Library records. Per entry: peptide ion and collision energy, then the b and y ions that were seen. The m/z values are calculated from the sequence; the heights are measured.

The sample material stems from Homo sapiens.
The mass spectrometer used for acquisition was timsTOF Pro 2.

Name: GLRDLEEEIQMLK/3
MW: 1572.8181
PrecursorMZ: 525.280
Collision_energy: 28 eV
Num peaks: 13
391.237 93 y3
407.209 48 b7^2
442.241 79 b4
471.730 61 b8^2
510.258 36 y8^2
519.296 100 y4
555.325 93 b5
632.380 95 y5
684.367 83 b6
761.423 13 y6
813.410 33 b7
890.465 49 y7
942.453 80 b8

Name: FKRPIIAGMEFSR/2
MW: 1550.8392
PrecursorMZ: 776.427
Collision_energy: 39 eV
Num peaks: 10
276.171 52 b2
409.219 55 y3
432.272 35 b3
538.262 12 y4
726.324 100 y6
755.493 64 b6
910.445 26 y8
1120.582 54 y10
1143.634 42 b10
1276.683 41 y11

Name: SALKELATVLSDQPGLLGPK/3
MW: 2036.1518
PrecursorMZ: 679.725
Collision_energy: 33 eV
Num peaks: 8
557.329 100 b11^2
584.377 12 y6
681.429 26 y7
809.488 44 y8
814.467 22 b8
913.535 59 b9
924.515 58 y9
1011.547 11 y10

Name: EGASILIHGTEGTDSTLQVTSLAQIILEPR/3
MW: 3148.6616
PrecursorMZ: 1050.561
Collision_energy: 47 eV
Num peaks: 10
272.172 70 y2
401.214 16 y3
514.298 36 y4
627.382 16 y5
691.333 56 b14^2
734.849 84 b15^2
868.525 46 y7
939.562 59 y8
1139.678 19 y10
1240.726 100 y11

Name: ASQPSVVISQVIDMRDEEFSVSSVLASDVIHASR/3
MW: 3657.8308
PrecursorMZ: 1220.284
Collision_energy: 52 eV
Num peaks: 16
470.247 57 y4
584.328 36 y11^2
682.399 86 y6
764.410 38 y15^2
966.987 64 y18^2
1068.580 74 y10
1167.648 93 y11
1209.684 40 b12
1254.680 36 y12
1395.690 93 y25^2
1431.713 43 b27^2
1439.206 43 y26^2
1440.781 17 y14
1495.748 50 y27^2
1595.303 26 b30^2
1686.859 100 y31^2